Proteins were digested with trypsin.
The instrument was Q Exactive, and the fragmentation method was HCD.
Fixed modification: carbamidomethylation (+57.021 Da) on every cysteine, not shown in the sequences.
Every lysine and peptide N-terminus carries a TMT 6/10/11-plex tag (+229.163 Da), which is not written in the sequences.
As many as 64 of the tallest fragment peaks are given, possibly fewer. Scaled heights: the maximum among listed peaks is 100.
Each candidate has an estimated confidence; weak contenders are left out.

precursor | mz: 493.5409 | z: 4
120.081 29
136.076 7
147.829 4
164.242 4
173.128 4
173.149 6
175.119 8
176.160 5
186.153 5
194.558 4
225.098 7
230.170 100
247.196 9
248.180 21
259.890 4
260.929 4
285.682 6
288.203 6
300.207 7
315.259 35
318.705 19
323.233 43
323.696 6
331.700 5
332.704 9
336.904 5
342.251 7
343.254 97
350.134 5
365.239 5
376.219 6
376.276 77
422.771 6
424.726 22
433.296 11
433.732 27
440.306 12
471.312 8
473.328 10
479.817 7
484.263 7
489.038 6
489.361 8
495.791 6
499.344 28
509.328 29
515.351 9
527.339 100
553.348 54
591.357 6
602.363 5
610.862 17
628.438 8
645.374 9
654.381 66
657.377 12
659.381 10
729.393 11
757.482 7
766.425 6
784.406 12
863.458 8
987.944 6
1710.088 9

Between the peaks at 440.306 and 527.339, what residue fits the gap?
That is a gap of 87.033, so it matches serine (S) (residue mass 87.032).

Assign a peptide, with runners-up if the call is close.
LPSHSDFLAELRK
Probability correct: 99%

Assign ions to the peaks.
tag ion at 230.170; b3 at 527.339; b1 at 343.254; y1 at 376.276; y9++ at 654.381; y7++ at 553.348; y3++ at 323.233; a1 at 315.259; b3-H2O at 509.328; immonium F at 120.081; a3 at 499.344; b6++ at 433.732; b6-H2O++ at 424.726; y8++ at 610.862; b2 at 440.306; b4++ at 332.704; y9-H2O++ at 645.374; y2-NH3 at 515.351; y3-NH3 at 628.438; y4-NH3 at 757.482; int(SH) at 225.098; y6++ at 479.817; y11++ at 766.425; p-H2O++++ at 489.038; b5++ at 376.219; b4-H2O++ at 323.696; int(SDF) at 350.134

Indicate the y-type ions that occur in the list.
y1, y3, y6, y7, y8, y9 and y11.